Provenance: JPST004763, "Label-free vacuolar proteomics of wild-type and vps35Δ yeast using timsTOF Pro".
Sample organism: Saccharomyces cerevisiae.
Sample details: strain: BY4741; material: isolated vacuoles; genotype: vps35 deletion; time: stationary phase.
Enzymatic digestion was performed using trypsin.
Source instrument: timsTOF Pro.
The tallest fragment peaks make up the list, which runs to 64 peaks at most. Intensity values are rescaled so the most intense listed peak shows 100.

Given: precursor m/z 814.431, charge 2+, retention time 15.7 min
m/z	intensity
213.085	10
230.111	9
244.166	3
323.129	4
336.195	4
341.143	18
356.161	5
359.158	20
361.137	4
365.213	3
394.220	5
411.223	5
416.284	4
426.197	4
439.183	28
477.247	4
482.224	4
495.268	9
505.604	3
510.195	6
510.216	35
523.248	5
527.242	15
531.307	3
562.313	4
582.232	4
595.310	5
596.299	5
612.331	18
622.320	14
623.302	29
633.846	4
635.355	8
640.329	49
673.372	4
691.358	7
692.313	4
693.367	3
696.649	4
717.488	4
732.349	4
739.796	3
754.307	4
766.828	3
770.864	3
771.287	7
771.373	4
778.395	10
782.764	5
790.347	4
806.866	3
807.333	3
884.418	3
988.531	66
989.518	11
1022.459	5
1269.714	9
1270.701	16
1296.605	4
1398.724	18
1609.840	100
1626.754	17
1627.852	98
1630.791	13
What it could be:
#1 QTEPAIPISENISTK (secure, 99%)
Modified residues: none | Formula: C70H118N18O26 | Calculated monoisotopic mass: 1626.8465 Da | Protein match: SAGA complex/transcription factor TFIID complex subunit TAF12 (TAF12, Q03761) | Protein positions: 357-371 | Species: Saccharomyces cerevisiae | Observed mass: 1626.847 Da | Residues whose order the peaks leave open: Q1-T2, P4-A5, P7-I8, N11-K15
Matched peaks:
m/z 562.313: y5
m/z 691.358: y6
m/z 778.395: y7
m/z 988.531: y9
m/z 1269.714: y12
m/z 635.355: y12^2
m/z 1398.724: y13
m/z 230.111: b2
m/z 359.158: b3
m/z 527.242: b5
m/z 640.329: b6
m/z 213.085: b2-NH3
m/z 341.143: b3-H2O
m/z 439.183: b4-NH3
m/z 510.216: b5-NH3
m/z 622.320: b6-H2O
m/z 623.302: b6-NH3
m/z 612.331: a6
m/z 1627.852: parent
m/z 411.223: int(EPAI)